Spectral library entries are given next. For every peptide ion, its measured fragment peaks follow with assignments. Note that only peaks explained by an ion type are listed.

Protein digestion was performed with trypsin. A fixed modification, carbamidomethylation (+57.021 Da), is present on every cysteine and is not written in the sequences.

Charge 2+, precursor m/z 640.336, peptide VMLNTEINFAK
203.1258:100% a2,213.0950:18% b2-H2O,231.1105:50% b2,
344.1827:23% b3,365.2242:40% y3,440.2221:22% b4-H2O,
458.2170:22% b4,462.2338:27% y4-NH3,479.2734:40% y4,
592.3365:34% y5,721.3696:22% y6,822.4255:54% y7,
918.4745:9% y8-H2O,919.4319:13% y8-NH3,936.4535:45% y8,
1032.4860:15% y9-NH3,1049.5345:22% y9
How sure: firm

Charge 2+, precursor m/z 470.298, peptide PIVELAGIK
183.1533:100% a2,211.1487:40% b2,242.1473:9% int. LAG,
260.1979:11% y2,310.2143:10% b3,317.2246:29% y3,
342.2014:28% int. IVE,371.1897:9% int. ELAG,371.2187:7% y4-NH3,
388.2615:18% y4,439.2469:10% b4,501.3404:23% y5,
552.3376:4% b5,612.3646:11% y6-H2O,630.3686:11% y6,
729.4493:42% y7,824.5314:2% y8-H2O,842.5383:13% y8
How sure: firm

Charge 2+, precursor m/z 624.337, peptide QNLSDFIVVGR
129.1098:32% immonium R,175.1224:53% y1,215.1183:41% a2,
225.1044:100% b2-H2O,226.0875:80% b2-NH3,232.1431:45% y2,
243.1082:27% b2,314.1926:41% y3-NH3,331.2045:35% y3,
338.1954:15% b3-H2O,339.1575:28% b3-NH3,350.1372:53% int. SDF,
376.1873:49% int. DFI,413.2499:21% y4-NH3,425.2242:18% b4-H2O,
430.2716:91% y4,475.2598:15% int. DFIV,540.2333:33% b5-H2O,
543.3523:47% y5,615.3137:18% p-H2O 2+,688.2929:17% b6-NH3,
690.4380:57% y6,805.4572:61% y7,892.4794:55% y8,
1005.5714:29% y9,1119.6155:16% y10
How sure: firm